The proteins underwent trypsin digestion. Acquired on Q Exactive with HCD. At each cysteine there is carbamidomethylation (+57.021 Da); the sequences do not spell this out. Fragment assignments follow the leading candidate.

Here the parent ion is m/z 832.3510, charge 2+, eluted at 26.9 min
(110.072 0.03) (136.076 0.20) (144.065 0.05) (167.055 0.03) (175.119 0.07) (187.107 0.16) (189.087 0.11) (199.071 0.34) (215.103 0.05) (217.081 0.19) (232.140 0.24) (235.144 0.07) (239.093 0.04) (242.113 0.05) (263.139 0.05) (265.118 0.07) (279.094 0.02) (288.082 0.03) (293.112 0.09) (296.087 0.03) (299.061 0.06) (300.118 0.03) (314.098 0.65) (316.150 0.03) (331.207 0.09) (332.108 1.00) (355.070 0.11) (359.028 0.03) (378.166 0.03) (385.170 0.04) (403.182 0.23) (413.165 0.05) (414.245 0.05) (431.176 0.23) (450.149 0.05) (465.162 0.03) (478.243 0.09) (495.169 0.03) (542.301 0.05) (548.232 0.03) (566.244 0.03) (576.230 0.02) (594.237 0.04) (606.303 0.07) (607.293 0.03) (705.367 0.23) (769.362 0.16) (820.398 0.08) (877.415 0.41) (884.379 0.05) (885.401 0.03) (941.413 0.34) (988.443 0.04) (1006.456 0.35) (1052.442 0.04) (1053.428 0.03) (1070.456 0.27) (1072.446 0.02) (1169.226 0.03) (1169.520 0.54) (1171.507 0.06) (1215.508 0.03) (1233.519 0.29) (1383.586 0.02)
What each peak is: 175.119 (y1 +R), 232.140 (y2 +G), 331.207 (y3 +V), 478.243 (y4 +M(+15.99)), 606.303 (y5 +Q), 769.362 (y6 +Y), 941.413 (y8 +GD), 1070.456 (y9 +E), 1233.519 (y10 +Y), 217.081 (b2 +DT), 332.108 (b3 +D), 431.176 (b4 +V), 594.237 (b5 +Y), 414.245 (y4-CH4SO), 542.301 (y5-CH4SO), 705.367 (y6-CH4SO), 820.398 (y7-CH4SO), 877.415 (y8-CH4SO), 1006.456 (y9-CH4SO), 1052.442 (y9-H2O), 1053.428 (y9-NH3), 1169.520 (y10-CH4SO), 1215.508 (y10-H2O), 199.071 (b2-H2O), 314.098 (b3-H2O), 413.165 (b4-H2O), 576.230 (b5-H2O), 189.087 (a2), 403.182 (a4), 566.244 (a5), 187.107 (internal DV-CO), 215.103 (internal DV), 235.144 (internal VY-CO), 263.139 (internal VY), 265.118 (internal YE-CO), 293.112 (internal YE), 316.150 (internal TDV), 378.166 (internal DVY), 465.162 (internal YEGD), 136.076 (Imm-Y)
Candidates, best first:
1. DTDVYEGDYQM(+15.99)VGR, probability 0.99
Modifications: oxidation on M11 | Calculated monoisotopic mass: 1662.6832 Da | Error: +2.6 ppm | Share of listed intensity explained: 88% | Backbone bonds with an ion: 11 of 13 | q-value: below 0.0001 | Order not shown by the fragments: D1-T2, G7-D8